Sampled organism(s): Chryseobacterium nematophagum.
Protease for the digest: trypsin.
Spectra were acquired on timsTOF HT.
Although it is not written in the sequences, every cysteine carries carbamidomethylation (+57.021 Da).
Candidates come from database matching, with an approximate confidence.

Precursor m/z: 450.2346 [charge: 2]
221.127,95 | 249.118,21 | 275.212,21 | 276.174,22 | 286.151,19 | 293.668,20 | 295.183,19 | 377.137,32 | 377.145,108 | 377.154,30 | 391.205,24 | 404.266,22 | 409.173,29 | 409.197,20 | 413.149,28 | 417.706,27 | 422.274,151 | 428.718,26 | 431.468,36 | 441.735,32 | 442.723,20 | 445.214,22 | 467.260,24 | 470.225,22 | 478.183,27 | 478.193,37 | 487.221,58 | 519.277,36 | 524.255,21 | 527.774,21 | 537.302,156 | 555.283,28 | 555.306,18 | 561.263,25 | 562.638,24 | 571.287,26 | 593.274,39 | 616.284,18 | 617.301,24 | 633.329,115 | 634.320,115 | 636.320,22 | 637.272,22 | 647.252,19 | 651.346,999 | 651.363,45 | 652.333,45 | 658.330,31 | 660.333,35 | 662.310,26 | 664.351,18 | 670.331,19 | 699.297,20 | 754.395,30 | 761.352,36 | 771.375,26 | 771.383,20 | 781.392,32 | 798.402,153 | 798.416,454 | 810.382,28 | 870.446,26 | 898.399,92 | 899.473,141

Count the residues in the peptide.
7 residues in total.

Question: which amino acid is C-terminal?
K, lysine.

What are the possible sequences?
TFNDFKK (0.99)

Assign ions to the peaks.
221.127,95 a2 | 249.118,21 ? | 275.212,21 y2 | 276.174,22 ? | 286.151,19 ? | 293.668,20 ? | 295.183,19 ? | 377.137,32 ? | 377.145,108 FND internal | 377.154,30 ? | 391.205,24 ? | 404.266,22 y3-H2O | 409.173,29 ? | 409.197,20 ? | 413.149,28 ? | 417.706,27 ? | 422.274,151 y3 | 428.718,26 ? | 431.468,36 ? | 441.735,32 ? | 442.723,20 ? | 445.214,22 ? | 467.260,24 ? | 470.225,22 ? | 478.183,27 ? | 478.193,37 b4 | 487.221,58 ? | 519.277,36 ? | 524.255,21 ? | 527.774,21 ? | 537.302,156 y4 | 555.283,28 ? | 555.306,18 ? | 561.263,25 ? | 562.638,24 ? | 571.287,26 ? | 593.274,39 ? | 616.284,18 ? | 617.301,24 ? | 633.329,115 y5-H2O | 634.320,115 y5-NH3 | 636.320,22 ? | 637.272,22 ? | 647.252,19 ? | 651.346,999 y5 | 651.363,45 ? | 652.333,45 ? | 658.330,31 ? | 660.333,35 ? | 662.310,26 ? | 664.351,18 ? | 670.331,19 ? | 699.297,20 ? | 754.395,30 ? | 761.352,36 ? | 771.375,26 ? | 771.383,20 ? | 781.392,32 y6-NH3 | 798.402,153 ? | 798.416,454 y6 | 810.382,28 ? | 870.446,26 ? | 898.399,92 ? | 899.473,141 ?